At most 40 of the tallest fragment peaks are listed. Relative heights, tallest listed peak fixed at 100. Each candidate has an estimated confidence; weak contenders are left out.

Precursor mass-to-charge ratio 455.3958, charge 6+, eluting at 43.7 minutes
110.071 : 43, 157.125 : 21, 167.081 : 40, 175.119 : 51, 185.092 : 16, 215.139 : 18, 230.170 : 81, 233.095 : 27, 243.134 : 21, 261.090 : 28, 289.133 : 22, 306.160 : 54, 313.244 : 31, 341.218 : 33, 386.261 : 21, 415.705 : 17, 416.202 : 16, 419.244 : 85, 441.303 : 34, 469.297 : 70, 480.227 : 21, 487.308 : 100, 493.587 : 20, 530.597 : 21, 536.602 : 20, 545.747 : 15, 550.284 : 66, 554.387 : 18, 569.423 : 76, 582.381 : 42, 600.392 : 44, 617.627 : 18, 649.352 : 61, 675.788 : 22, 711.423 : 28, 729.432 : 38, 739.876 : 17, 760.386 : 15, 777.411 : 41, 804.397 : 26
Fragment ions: 175.12 [y(1)], 306.16 [y(2)], 419.24 [y(3)], 550.28 [y(4)], 649.35 [y(5)], 777.41 [y(6)], 739.88 [y(12)^2], 493.59 [y(12)^3], 804.40 [y(13)^2], 536.60 [y(13)^3], 487.31 [b(2)], 600.39 [b(3)], 729.43 [b(4)], 289.13 [y(2)-17], 760.39 [y(6)-17], 469.30 [b(2)-18], 582.38 [b(3)-18], 711.42 [b(4)-18], 215.14 [internal-LE-28], 233.10 [internal-EM-28], 243.13 [internal-LE], 261.09 [internal-EM], 110.07 [imm H], 230.17 [tag ion]
Candidates:
* EK(tmt)LEMEMEAARHEHQVMLMR: almost certain
Monoisotopic mass: 2726.3328 Da; Precursor error: -0.6 ppm; Matched intensity: 71%; Cleavages seen: 11 of 19; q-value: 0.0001; Protein: Non-POU domain-containing octamer-binding protein (NONO, Q15233); Precursor neutral mass: 2726.331 Da; Residues whose order the peaks leave open: E1-K2, M5-M7, A9-H14

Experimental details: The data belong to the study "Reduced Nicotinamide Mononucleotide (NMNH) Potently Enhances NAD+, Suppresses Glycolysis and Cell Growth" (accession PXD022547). The sample analysed here came from Homo sapiens. Conditions of this sample: material: cultured cells. The peptides come from proteins digested with trypsin. The instrument was Orbitrap Fusion Lumos, and the fragmentation method was HCD.